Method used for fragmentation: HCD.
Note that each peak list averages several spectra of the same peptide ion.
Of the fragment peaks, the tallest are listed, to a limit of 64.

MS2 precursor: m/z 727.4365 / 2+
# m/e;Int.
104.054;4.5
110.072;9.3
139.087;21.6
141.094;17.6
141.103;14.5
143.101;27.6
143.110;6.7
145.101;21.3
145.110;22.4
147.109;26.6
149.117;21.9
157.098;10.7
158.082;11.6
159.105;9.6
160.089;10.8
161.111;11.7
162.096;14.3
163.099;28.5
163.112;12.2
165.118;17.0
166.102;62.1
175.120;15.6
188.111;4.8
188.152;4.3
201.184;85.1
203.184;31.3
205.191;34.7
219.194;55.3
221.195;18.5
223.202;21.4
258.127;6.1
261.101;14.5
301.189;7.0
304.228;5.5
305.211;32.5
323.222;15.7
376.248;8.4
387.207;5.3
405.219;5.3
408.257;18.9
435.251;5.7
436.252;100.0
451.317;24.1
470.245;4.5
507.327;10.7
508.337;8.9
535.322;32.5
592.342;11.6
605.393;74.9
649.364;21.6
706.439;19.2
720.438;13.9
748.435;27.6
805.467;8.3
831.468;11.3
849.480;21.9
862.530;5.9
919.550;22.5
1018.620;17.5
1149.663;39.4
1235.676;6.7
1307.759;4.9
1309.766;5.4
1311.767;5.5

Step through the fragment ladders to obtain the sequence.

Neutral precursor mass: 1452.858 Da, from m/z 727.4365 at charge 2+.

The y-ion series, read from the C-terminus, with a start of 19.018 (water plus a proton):
y1 451.317: +432.299 = K(+304.21)
y2 508.337: +57.020 = G
y3 605.393: +97.056 = P
y4 706.439: +101.046 = T
y 862.530: +156.091 = a gap, perhaps R, or G + V
y 919.550: +57.020 = G
y 1018.620: +99.070 = V
Interval from the last y ion to the full peptide (MH+): 435.25 = M with the terminal +304.21

b ions, from the N-terminus, starting at a proton (1.007):
b1 436.252: +435.245 = M with the terminal +304.21
b2 535.322: +99.070 = V
b3 592.342: +57.020 = G
b4 649.364: +57.022 = G
b5 748.435: +99.071 = V
b6 849.480: +101.045 = T
The gap from the last b ion to the whole peptide (MH+, less water) is 586.38, which corresponds to an unassigned stretch

This spectrum was matched to [iTRAQ8plex]-MVGGVTPGK[iTRAQ8plex], which has a computed mass of 1452.858 Da.

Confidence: 0.99
Peaks accounted for:
436.252,b1
605.393,y3
305.211,tag ion
535.322,b2
748.435,b5
451.317,y1
919.550,y7
849.480,b6
649.364,b4
706.439,y4
408.257,a1
1018.620,y8
720.438,a5
592.342,b3
831.468,b6-H2O
507.327,a2
508.337,y2
862.530,y6
104.054,immonium M